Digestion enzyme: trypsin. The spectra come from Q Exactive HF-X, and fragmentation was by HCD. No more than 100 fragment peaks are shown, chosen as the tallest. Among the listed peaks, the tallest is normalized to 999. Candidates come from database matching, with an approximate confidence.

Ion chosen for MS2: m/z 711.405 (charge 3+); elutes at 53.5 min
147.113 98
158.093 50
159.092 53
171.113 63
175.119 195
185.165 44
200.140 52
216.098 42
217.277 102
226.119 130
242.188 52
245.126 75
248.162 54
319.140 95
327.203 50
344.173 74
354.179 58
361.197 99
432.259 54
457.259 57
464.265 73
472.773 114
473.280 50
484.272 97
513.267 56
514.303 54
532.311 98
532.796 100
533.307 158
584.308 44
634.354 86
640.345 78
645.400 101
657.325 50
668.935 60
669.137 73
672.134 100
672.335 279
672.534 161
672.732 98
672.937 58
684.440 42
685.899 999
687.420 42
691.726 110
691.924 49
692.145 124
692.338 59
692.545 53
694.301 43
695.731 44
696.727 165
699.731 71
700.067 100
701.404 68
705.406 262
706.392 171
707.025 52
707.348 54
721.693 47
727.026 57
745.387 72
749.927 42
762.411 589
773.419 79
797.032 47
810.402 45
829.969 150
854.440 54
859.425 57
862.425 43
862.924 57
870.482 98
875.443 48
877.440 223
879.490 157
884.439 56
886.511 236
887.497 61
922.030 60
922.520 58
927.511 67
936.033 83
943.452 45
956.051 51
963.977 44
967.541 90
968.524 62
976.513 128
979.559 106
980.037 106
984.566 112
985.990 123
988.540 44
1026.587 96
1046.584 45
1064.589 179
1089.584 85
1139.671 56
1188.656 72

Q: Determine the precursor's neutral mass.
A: It comes to 2131.193 Da, via (m/z − 1.00728) × 3.

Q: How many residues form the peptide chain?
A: Its length is 19 residues.

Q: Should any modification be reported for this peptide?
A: No modifications to list.

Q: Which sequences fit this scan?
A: FGRIINSRVLVDQTTGLSR
Posterior probability: 0.99

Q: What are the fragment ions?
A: 158.093 y1-NH3; 171.113 int(GL); 175.119 y1; 245.126 y2-NH3; 344.173 b3-NH3; 361.197 b3; 432.259 y4; 457.259 b4-NH3; 464.265 b8-NH3 2+; 472.773 b8 2+; 533.307 y5; 634.354 y6; 685.899 b12 2+; 701.404 b6; 705.406 precursor-H2O 3+; 745.387 y7-NH3; 749.927 b13 2+; 762.411 y7; 773.419 y14 2+; 829.969 y15 2+; 859.425 y8-H2O; 870.482 b16-H2O 2+; 877.440 y8; 879.490 b16 2+; 886.511 y16 2+; 927.511 b8-NH3; 936.033 b17 2+; 956.051 y17-NH3 2+; 976.513 y9; 979.559 b18 2+; 984.566 y18-NH3 2+; 1026.587 b9-NH3; 1089.584 y10; 1139.671 b10-NH3; 1188.656 y11

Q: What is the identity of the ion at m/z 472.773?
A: The peak at m/z 472.773 is assigned to b8 2+, which represents the first 8 residues (FGRIINSR), charge 2+.

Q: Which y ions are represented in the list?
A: y1, y4, y5, y6, y7, y8, y9, y10, y11, y14, y15 and y16.

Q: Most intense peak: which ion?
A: The ion observed at m/z 685.899 is b12 2+. It represents the first 12 residues (FGRIINSRVLVD), charge 2+.